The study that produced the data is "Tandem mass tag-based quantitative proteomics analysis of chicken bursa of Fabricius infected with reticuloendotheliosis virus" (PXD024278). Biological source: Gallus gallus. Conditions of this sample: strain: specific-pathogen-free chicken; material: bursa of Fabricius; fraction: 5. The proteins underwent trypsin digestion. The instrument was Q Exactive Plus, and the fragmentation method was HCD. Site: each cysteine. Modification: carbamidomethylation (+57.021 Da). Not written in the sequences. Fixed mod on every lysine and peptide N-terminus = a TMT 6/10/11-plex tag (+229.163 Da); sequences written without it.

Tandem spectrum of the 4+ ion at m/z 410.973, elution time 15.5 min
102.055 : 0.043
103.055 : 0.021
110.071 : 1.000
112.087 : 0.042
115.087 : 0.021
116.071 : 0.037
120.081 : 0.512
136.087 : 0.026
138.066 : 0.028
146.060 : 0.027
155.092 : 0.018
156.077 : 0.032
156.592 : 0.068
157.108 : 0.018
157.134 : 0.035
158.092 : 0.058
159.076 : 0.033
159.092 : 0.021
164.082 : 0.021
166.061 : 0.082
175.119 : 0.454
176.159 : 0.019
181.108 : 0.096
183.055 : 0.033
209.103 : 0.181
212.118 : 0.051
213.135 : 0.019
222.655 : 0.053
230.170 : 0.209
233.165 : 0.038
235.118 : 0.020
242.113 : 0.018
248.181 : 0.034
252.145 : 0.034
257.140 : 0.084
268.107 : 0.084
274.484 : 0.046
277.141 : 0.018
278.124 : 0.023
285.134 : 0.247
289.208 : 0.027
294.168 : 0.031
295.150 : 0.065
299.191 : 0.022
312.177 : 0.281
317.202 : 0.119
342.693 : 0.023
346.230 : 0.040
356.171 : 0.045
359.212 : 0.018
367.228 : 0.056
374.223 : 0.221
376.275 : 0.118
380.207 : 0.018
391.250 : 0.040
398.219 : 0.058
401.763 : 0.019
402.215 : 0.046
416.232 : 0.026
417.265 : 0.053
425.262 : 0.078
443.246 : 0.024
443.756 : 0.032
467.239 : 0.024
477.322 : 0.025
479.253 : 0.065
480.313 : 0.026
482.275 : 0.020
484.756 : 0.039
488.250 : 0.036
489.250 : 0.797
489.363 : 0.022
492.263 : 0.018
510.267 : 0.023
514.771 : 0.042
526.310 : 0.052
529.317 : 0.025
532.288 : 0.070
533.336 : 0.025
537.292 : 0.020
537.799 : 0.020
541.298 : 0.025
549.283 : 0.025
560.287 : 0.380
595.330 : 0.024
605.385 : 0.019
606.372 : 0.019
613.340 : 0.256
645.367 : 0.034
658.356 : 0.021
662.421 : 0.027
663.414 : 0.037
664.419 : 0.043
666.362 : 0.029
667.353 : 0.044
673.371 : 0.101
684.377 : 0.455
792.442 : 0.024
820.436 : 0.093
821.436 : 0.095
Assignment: SGN[Deamidated]ALFHASTLHR, probability 99%
Modified residues: deamidation on N3; Intensity explained: 79%; Bonds covered: 12 of 12; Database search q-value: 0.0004; Species: Gallus gallus; Neutral mass: 1639.863 Da
Fragment ions:
m/z 110.07: imm H
m/z 489.25: b3
m/z 120.08: imm F
m/z 684.38: y6
m/z 175.12: y1
m/z 560.29: b4
m/z 312.18: y2
m/z 613.34: y5
m/z 285.13: internal FH
m/z 374.22: b2
m/z 230.17: tag ion
m/z 209.10: internal HA
m/z 317.20: b1
m/z 673.37: b5
m/z 181.11: internal HA-CO
m/z 821.44: y7
m/z 820.44: b6
m/z 257.14: internal FH-CO
m/z 425.26: y3
m/z 532.29: y9-H2O²⁺
m/z 156.59: y2²⁺
m/z 479.25: b7²⁺
m/z 295.15: y2-NH3
m/z 158.09: y1-NH3
m/z 398.22: internal LFH
m/z 526.31: y4
m/z 402.22: y7-H2O²⁺
m/z 274.48: y7³⁺
m/z 356.17: internal FHA
m/z 667.35: y6-NH3
m/z 112.09: imm R-NH3
m/z 514.77: b8²⁺
m/z 346.23: a2
m/z 484.76: y8²⁺
m/z 159.08: internal AS
m/z 294.17: y2-H2O
m/z 666.36: y6-H2O
m/z 289.21: a1
m/z 541.30: y9²⁺
m/z 549.28: b9-H2O²⁺
m/z 792.44: a6
m/z 595.33: y5-H2O
m/z 342.69: y6²⁺
m/z 213.14: y3²⁺
m/z 157.11: y1-H2O